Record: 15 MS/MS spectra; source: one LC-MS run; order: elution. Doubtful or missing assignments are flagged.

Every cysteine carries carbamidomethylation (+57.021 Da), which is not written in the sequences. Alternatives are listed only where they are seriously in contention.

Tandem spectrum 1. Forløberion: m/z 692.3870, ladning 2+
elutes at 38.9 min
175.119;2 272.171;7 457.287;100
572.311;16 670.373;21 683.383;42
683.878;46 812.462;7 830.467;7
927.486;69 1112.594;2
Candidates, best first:
  TVRENIVN[Deamidated]GKPR - 85%
Assigned peaks:
457.287,y(4)
927.486,b(8)
683.878,p-NH3^2+
683.383,p-H2O^2+
572.311,y(5)
812.462,b(7)
272.171,y(2)
1112.594,b(10)
175.119,y(1)

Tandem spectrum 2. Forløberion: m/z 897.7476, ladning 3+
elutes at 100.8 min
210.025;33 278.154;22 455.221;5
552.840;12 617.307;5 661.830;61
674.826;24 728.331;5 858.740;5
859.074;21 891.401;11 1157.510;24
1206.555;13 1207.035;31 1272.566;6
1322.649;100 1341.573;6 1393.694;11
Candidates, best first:
  DYTTDRHHTVDDRPFGGGPGMVMK selected as M+2 - 60%
Assigned peaks:
674.826,y(13)^2+
278.154,y(2)
1206.555,b(22)^2+
891.401,p-NH3^3+
1341.573,b(11)
617.307,y(12)^2+

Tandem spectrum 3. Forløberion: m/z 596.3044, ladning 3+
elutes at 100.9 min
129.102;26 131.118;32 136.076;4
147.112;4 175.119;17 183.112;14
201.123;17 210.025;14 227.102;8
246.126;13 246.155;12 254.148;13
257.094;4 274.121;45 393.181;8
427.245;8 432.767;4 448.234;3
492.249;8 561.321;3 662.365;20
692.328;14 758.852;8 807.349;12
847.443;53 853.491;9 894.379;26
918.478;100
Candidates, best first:
  IKHTLEGLSDAEVMDK selected as M+1 - 65%
  LKHTLEGLSDAEVMDK selected as M+1 - 25%
The sequence fits with Ile and with Leu.
Assigned peaks, taking the likeliest candidate:
129.102,y(1)-H2O
894.379,y(8)
692.328,y(6)
807.349,y(7)
492.249,y(4)
393.181,y(3)
147.112,y(1)

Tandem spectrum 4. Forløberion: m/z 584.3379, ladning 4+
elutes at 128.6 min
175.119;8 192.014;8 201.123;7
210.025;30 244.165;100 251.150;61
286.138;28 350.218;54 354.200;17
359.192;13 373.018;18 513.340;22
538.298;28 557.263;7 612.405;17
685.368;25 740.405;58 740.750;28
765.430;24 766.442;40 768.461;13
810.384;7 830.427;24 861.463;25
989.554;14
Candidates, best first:
  IDGRDNKTVRPLNIEVGVLPK selected as M+1 - 90%
Assigned peaks:
244.165,y(2)
740.405,b(13)^2+
286.138,b(3)
740.750,y(20)^3+
861.463,b(15)^2+
513.340,y(5)
612.405,y(6)
201.123,a(2)
557.263,b(5)

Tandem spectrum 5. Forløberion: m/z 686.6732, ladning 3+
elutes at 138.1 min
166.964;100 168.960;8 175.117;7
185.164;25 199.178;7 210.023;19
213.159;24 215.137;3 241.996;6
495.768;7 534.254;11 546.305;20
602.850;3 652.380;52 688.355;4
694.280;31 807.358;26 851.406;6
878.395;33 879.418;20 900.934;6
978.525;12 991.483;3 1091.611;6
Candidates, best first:
  IEQHKLDAMLALCEETR selected as M+1 - 75%
  IEQ[Deamidated]HKLDAMLALCEETR - 15%
A deamidated peptide is hard to tell from a heavier isotope of the unmodified one.
Assigned peaks, taking the likeliest candidate:
878.395,y(7)
694.280,y(5)
807.358,y(6)
534.254,y(4)
175.117,y(1)
991.483,y(8)
215.137,a(2)

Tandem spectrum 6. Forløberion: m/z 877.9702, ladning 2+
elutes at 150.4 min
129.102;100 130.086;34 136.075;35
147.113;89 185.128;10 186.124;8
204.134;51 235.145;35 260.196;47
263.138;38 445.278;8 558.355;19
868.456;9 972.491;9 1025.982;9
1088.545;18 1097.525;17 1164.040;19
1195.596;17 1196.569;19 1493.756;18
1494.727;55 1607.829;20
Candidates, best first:
  VYASADRFGVELGGALK selected as M+2 - 90%
Assigned peaks:
129.102,y(1)-H2O
147.113,y(1)
260.196,y(2)
263.138,b(2)
136.075,imm. Y
235.145,a(2)
130.086,y(1)-NH3
558.355,y(6)
1493.756,b(15)
1195.596,b(11)
185.128,internal-AL
868.456,p-NH3^2+
445.278,y(5)

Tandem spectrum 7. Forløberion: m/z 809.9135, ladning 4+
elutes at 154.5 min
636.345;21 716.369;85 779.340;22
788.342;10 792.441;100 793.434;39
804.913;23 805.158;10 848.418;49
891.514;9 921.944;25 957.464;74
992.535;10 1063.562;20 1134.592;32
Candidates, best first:
  SRGTSAILVTHDQEEAFAVSDQVGVFKEGR selected as M+3 - 60%
Assigned peaks:
792.441,y(7)
957.464,b(18)^2+
848.418,b(16)^2+
1134.592,y(10)
921.944,b(17)^2+
804.913,p-NH3^4+
636.345,y(5)
805.158,p-NH3^4+ isotope
891.514,y(8)

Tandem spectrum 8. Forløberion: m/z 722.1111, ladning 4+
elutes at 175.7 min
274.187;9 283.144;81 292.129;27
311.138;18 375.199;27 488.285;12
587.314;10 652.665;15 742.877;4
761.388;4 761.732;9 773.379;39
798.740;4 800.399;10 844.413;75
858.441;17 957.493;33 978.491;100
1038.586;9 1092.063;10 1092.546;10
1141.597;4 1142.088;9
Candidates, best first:
  FYYQVNIPMKDAAILANCPDREVR selected as M+2 - 45%
  FYYQVN[Deamidated]IPMKDAAILANCPDREVR selected as M+1 - 45%
A deamidated peptide is hard to tell from a heavier isotope of the unmodified one.
Assigned peaks, taking the likeliest candidate:
978.491,y(17)^2+
283.144,a(2)
292.129,internal-YQ
311.138,b(2)
858.441,y(22)^3+
652.665,y(17)^3+
800.399,y(14)^2+
1092.063,y(19)^2+
274.187,y(2)
761.388,y(20)^3+
742.877,y(13)^2+
1141.597,y(20)^2+

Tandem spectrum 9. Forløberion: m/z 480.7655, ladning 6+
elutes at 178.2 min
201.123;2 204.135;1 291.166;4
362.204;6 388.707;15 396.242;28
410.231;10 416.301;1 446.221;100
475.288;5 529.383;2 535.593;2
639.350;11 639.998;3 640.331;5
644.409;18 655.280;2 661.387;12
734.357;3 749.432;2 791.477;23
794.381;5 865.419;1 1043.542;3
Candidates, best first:
  LQVHGLTLVSIIHTHAHFDHFLASGK selected as M+1 - 90%
Assigned peaks:
362.204,y(4)
475.288,y(5)
794.381,y(14)-NH3^2+
640.331,y(17)^3+ isotope
291.166,y(3)
639.998,y(17)^3+
734.357,y(13)^2+
749.432,b(7)
535.593,y(14)^3+
204.135,y(2)

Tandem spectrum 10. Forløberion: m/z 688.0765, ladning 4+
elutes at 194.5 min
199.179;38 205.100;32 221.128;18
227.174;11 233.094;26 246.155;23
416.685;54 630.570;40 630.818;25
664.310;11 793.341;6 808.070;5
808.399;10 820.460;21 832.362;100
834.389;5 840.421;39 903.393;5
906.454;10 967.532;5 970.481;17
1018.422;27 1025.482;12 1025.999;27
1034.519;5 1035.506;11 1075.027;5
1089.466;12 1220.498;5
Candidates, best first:
  MTFDWQENDIKMNQFMVDKLSK selected as M+1 - 60%
Assigned peaks:
840.421,y(14)-NH3^2+
205.100,a(2)
1025.999,y(17)-NH3^2+
233.094,b(2)
820.460,y(7)
970.481,y(16)^2+
967.532,y(8)
1034.519,y(17)^2+

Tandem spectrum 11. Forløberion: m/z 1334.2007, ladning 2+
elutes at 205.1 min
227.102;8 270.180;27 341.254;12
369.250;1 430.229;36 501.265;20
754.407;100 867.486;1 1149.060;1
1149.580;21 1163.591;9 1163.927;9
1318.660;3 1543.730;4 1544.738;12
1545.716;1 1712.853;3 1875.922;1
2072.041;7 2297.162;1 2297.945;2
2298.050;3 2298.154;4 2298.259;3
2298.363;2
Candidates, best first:
  LGVVPEPVYGTQ[Deamidated]LQDMAIPGVAPEGK selected as M+1 - 45%
  LGVVPEPVYGTQLQ[Deamidated]DMAIPGVAPEGK selected as M+1 - 45%
Assigned peaks, taking the likeliest candidate:
754.407,y(8)
430.229,y(4)
270.180,b(3)
1149.580,y(22)^2+
501.265,y(5)
341.254,a(4)
227.102,internal-PE
2072.041,y(20)
2298.154,y(22)
1712.853,y(17)
867.486,y(9)
1875.922,y(18)
369.250,b(4)

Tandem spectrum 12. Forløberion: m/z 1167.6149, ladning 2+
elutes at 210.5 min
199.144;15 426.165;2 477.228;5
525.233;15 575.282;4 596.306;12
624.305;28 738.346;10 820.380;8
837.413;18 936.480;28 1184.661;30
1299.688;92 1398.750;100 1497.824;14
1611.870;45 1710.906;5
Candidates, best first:
  VVYDFVNVVN[Deamidated]GEANLQQALIK - 90%
Assigned peaks:
1398.750,y(13)
1299.688,y(12)
1611.870,y(15)
1184.661,y(11)
936.480,b(8)
624.305,b(5)
837.413,b(7)
199.144,b(2)
525.233,internal-VYDF
1497.824,y(14)
596.306,a(5)
820.380,b(7)-NH3
477.228,b(4)
426.165,internal-YDF

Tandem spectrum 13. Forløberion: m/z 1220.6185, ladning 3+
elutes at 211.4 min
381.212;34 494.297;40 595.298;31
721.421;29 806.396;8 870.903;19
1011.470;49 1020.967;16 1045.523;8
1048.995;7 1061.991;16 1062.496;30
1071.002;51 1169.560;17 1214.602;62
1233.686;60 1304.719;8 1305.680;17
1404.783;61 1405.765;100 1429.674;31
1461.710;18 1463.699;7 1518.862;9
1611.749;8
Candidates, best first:
  RDSVHGPFDGTITIDEANNTITAN[Deamidated]GNLIQVIYAK selected as M+1 - 65%
  RDSVHGPFDGTITIDEANNTITANGN[Deamidated]LIQVIYAK selected as M+1 - 25%
Assigned peaks, taking the likeliest candidate:
1405.765,y(13)
1214.602,p-NH3^3+
1233.686,y(11)
1071.002,b(20)^2+
1011.470,b(9)
494.297,y(4)
381.212,y(3)
595.298,b(5)
1062.496,b(20)-NH3^2+
721.421,y(6)
870.903,b(16)^2+
1169.560,b(22)-NH3^2+
1061.991,b(20)-H2O^2+
1518.862,y(14)
806.396,b(15)^2+
1304.719,y(12)
1611.749,b(15)

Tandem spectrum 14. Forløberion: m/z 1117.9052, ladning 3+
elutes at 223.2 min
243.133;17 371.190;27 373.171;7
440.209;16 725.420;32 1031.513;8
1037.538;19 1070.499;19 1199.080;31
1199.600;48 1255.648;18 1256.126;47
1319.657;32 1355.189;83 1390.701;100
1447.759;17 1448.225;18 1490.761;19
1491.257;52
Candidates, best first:
  LEQSLAAQLAELEAMKGSSELQKEIEFETK selected as M+1 - 60%
Assigned peaks:
1390.701,y(25)^2+
1355.189,y(24)^2+
1491.257,y(27)^2+ isotope
1319.657,y(23)^2+
1199.080,y(21)^2+
371.190,b(3)
1490.761,y(27)^2+
1255.648,y(22)^2+
243.133,b(2)
440.209,b(4)-H2O

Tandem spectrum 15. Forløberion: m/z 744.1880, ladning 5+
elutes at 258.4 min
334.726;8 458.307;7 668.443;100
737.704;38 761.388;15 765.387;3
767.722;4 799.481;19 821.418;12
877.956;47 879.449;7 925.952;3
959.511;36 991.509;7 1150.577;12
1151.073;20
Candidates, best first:
  NRELGFVYQFHHLLPEFTAIENVCMPLLIGR selected as M+3 - 55%
Assigned peaks:
668.443,y(6)
877.956,b(14)^2+
959.511,y(8)
1151.073,b(19)^2+ isotope
799.481,y(7)
821.418,b(13)^2+
1150.577,b(19)^2+
334.726,y(6)^2+
458.307,y(4)

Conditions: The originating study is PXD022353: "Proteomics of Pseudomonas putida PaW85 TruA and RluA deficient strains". The sample was sourced from Pseudomonas putida KT2440. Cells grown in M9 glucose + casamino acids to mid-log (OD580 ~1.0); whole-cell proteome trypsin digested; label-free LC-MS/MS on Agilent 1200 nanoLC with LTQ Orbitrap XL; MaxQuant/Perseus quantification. The proteins had been digested by trypsin. Run on LTQ Orbitrap XL.